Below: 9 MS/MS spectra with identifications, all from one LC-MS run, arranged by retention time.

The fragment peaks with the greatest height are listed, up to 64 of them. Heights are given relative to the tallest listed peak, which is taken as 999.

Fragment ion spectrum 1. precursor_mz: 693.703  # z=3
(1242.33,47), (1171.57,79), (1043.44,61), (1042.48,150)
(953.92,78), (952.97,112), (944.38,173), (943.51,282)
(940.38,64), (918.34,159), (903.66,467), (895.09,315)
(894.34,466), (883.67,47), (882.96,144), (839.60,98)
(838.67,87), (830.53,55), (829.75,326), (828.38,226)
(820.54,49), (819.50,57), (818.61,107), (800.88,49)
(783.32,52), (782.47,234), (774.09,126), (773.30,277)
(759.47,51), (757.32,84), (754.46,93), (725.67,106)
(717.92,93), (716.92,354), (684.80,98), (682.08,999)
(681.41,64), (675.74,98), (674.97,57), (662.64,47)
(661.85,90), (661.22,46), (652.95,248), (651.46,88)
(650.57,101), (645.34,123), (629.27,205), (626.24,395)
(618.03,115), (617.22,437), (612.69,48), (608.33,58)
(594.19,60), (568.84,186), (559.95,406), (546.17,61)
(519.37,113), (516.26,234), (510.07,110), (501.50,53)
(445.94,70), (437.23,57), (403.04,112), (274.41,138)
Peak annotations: 403.04 is y3 | 516.26 is y4 | 519.37 is b9++ | 546.17 is y14+++ | 559.95 is b15+++ or b10-H2O++ | 568.84 is b10++ | 617.22 is b11-H2O++ | 626.24 is b11++ | 629.27 is y5 | 652.95 is b12-H2O++ | 661.85 is b12++ | 681.41 is y12-H2O++ | 716.92 is b13-H2O++ | 725.67 is b13++ | 754.46 is y13++ | 757.32 is y6 | 773.30 is b14-H2O++ | 782.47 is b14++ | 818.61 is y14++ | 828.38 is y7 | 838.67 is b15++ | 882.96 is y15++ | 894.34 is b16-H2O++ | 903.66 is b16++ | 918.34 is y16++ | 943.51 is y8 | 944.38 is y8 13C | 952.97 is b17++ | 1042.48 is y9 | 1043.44 is y9 13C | 1171.57 is y10
Match: ENAEKKHAEVDAQLIEVR
Chance of being right: 0.99

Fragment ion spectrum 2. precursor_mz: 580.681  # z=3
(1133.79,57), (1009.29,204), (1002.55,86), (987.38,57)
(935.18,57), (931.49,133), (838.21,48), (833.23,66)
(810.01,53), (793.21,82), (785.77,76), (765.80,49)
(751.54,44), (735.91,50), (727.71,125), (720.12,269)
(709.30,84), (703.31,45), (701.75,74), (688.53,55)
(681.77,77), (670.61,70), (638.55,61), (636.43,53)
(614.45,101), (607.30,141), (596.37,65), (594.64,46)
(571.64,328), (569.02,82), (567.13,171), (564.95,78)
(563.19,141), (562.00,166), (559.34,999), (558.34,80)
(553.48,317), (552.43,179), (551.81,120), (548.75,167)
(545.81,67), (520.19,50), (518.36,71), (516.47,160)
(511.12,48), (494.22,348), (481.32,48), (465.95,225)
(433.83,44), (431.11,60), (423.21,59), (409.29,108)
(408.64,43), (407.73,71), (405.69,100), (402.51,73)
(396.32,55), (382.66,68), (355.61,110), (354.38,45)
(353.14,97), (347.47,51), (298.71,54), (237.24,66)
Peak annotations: 355.61 is b6++ | 405.69 is b7++ | 465.95 is y8++ | 494.22 is y4 | 516.47 is y9++ | 558.34 is b10-H2O++ | 567.13 is b10++ | 607.30 is y5 | 703.31 is y6-NH3 | 709.30 is b6 | 720.12 is y6 | 735.91 is y13++ | 1002.55 is b9-H2O | 1133.79 is b10
Match: LRPVKDTPIIIM(+15.99)TAR
Chance of being right: 0.99

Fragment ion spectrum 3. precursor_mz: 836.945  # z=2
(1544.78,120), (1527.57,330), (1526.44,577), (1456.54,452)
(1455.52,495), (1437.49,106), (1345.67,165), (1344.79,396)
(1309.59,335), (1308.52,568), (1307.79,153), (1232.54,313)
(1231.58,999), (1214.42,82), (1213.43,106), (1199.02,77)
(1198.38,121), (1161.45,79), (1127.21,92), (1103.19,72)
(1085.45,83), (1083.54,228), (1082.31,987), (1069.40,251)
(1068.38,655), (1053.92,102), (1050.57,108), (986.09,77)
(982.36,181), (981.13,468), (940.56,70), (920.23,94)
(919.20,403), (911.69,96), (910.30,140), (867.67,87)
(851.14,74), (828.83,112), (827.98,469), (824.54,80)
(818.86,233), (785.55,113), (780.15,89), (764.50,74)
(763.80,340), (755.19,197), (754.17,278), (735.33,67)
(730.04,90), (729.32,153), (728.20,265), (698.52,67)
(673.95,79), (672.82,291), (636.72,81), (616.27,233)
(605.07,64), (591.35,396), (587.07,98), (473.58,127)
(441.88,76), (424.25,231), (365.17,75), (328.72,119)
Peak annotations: 365.17 is y3 | 424.25 is b5-H2O | 441.88 is b5 | 587.07 is b6-H2O | 591.35 is y5 | 605.07 is b6 | 616.27 is y10++ | 672.82 is y11++ | 728.20 is b13++ | 735.33 is a8 | 754.17 is y6 | 763.80 is b14++ | 827.98 is precursor-H2O++ | 910.30 is y7 | 919.20 is b9 | 920.23 is b9 13C | 981.13 is y8 | 1068.38 is y9 | 1069.40 is y9 13C | 1082.31 is b10 | 1161.45 is b11-H2O | 1213.43 is y10-H2O | 1214.42 is y10-H2O 13C | 1231.58 is y10 | 1232.54 is y10 13C | 1308.52 is b12 | 1309.59 is b12 13C | 1344.79 is y11 | 1345.67 is y11 13C | 1437.49 is b13-H2O | 1455.52 is b13 | 1456.54 is b13 13C | 1526.44 is b14 | 1527.57 is b14 13C
Match: GGTILYSARYPEFAK
Chance of being right: 0.99

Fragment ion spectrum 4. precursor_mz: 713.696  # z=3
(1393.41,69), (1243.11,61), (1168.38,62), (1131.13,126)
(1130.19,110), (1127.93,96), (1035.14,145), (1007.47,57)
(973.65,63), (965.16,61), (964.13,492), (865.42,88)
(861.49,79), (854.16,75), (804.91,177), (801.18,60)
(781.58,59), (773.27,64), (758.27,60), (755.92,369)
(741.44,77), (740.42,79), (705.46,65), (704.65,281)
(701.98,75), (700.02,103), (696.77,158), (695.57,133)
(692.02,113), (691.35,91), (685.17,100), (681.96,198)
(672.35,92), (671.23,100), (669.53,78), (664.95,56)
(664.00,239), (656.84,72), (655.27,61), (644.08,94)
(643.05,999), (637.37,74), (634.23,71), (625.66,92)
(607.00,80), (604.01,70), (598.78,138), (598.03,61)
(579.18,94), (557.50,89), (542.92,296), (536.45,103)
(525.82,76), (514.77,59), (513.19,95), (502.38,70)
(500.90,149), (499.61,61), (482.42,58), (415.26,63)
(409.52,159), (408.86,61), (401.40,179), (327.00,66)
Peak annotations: 513.19 is b9++ | 579.18 is y4-NH3 | 643.05 is y16+++ or b11++ | 691.35 is b12-H2O++ | 740.42 is y6 | 964.13 is y16++ | 1007.47 is b9-H2O
Match: IVPETVEEKFINSGYEER
Chance of being right: 0.90

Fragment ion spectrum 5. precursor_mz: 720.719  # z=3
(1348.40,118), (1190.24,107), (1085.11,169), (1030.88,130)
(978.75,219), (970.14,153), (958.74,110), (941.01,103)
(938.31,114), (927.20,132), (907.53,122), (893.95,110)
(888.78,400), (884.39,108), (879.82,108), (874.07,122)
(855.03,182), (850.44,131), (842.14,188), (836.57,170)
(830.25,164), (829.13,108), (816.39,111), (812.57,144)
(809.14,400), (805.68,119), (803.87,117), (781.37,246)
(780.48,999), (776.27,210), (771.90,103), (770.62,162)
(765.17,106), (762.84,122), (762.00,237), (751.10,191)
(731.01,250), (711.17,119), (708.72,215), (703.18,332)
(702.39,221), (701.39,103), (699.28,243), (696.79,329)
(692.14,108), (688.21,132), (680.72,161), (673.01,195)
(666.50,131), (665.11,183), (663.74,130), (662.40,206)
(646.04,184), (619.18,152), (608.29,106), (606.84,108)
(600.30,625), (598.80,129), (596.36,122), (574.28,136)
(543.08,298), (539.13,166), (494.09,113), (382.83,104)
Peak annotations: 543.08 is y6 | 600.30 is y7 | 619.18 is b6 | 699.28 is y8 | 771.90 is b15-H2O++ or y16++ | 780.48 is b15++ | 809.14 is b16++ | 812.57 is y9
Match: DATLAFESNKLTGIVGPNGAGK
Chance of being right: 0.99

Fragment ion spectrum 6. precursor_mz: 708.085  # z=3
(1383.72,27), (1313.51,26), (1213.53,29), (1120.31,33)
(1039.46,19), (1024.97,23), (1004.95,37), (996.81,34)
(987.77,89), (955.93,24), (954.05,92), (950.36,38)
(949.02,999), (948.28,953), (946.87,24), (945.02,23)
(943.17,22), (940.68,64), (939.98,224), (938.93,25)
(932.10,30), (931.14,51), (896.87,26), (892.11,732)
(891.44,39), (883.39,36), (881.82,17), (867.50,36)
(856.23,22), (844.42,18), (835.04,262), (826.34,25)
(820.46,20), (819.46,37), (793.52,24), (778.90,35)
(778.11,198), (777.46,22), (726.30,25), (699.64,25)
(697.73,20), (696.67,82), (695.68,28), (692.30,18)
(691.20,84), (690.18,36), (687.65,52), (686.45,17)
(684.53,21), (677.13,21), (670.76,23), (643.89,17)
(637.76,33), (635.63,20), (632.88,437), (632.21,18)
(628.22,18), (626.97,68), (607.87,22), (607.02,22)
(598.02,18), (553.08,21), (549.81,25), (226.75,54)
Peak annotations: 549.81 is y10++ | 632.88 is y18+++ | 778.11 is y15++ | 793.52 is b8-NH3 | 835.04 is y16++ | 891.44 is b9-H2O | 892.11 is y17++ | 939.98 is y18-NH3++ or y18-H2O++ | 949.02 is y18++ | 1383.72 is y13
Match: LIINNGNAVDIGQVVIVDKK
Chance of being right: 0.90

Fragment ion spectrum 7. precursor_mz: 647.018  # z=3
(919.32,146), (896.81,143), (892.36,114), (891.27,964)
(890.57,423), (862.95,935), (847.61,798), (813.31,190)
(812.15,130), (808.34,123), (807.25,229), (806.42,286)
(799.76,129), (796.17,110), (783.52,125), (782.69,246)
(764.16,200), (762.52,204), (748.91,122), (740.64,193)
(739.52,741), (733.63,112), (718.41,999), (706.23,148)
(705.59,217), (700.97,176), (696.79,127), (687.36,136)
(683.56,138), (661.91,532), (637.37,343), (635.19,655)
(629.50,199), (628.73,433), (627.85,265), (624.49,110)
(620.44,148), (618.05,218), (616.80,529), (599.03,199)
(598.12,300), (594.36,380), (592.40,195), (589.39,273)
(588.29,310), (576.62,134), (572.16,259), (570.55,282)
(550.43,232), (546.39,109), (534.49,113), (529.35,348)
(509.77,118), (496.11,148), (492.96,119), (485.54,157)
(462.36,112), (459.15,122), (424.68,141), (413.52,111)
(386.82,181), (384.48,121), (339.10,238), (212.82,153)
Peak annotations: 496.11 is y9++ | 529.35 is y5 | 588.29 is y11++ | 594.36 is y16+++ | 661.91 is y12++ | 718.41 is y13++ | 762.52 is b14++ | 847.61 is y15++ or b16++ | 891.27 is y16++
Match: GTSEEIFGKAFKDLGIAR
Chance of being right: 0.99

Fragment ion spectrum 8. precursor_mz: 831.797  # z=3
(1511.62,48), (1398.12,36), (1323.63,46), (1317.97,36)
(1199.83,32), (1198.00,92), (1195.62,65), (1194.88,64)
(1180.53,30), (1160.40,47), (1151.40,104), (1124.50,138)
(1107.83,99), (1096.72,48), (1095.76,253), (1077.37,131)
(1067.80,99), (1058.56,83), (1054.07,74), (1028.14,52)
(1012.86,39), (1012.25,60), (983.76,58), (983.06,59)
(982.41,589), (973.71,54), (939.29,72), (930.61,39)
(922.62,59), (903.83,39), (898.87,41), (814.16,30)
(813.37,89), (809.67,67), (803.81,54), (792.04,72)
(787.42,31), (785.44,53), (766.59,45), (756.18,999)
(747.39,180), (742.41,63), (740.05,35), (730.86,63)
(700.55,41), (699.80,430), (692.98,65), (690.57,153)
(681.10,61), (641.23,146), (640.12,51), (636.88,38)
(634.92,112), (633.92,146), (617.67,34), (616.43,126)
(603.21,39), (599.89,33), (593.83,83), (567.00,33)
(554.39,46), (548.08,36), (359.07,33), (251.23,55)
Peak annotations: 359.07 is y3 | 599.89 is b10++ | 616.43 is y6 | 641.23 is b11-H2O++ | 690.57 is y20+++ | 699.80 is b12++ | 747.39 is b13-H2O++ | 756.18 is b13++ | 903.83 is b16++ | 982.41 is y10 | 983.06 is b18++ | 1067.80 is b20++ | 1095.76 is y11 | 1096.72 is y11 13C | 1124.50 is b21++ | 1180.53 is b10-H2O | 1194.88 is y12 | 1511.62 is b13
Match: YM(+15.99)NQFKEAGITVIPVVASVALAR
Chance of being right: 0.99

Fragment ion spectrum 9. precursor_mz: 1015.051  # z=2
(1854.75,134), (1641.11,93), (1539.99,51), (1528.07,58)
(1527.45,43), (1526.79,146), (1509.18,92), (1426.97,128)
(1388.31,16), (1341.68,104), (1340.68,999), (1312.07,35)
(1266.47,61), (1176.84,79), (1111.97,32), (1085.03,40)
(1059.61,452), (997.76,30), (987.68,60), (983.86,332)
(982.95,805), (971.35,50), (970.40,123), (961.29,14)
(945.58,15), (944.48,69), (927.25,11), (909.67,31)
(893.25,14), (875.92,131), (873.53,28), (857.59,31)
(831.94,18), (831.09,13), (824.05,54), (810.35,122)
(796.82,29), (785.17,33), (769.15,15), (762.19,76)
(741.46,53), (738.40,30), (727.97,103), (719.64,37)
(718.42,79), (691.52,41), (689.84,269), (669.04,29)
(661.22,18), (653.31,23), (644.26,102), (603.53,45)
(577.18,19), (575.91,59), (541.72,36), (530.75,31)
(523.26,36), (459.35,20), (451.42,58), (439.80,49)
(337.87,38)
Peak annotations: 603.53 is y5 | 718.42 is y6 | 857.59 is b7 | 875.92 is y15-H2O++ | 944.48 is y8 | 945.58 is y8 13C | 970.40 is b8 | 971.35 is b8 13C | 1059.61 is y9 | 1340.68 is y12 | 1341.68 is y12 13C | 1426.97 is b12 | 1526.79 is y13 | 1854.75 is b16
Match: M(+15.99)IEIWPAIDLIDNKSVR
Chance of being right: 0.99

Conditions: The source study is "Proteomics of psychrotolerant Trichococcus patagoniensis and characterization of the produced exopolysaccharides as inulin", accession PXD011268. Source species: Trichococcus patagoniensis. Sample details: strain: DSM 18806T; material: cells; treatment: growth at 0 °C; extract: French press lysate, in-gel tryptic digest; fraction: gel slice d. The protease here was trypsin. The instrument in this experiment was LTQ Orbitrap; ions were fragmented by CID. The fragment scans are low resolution (about ±0.5 m/z).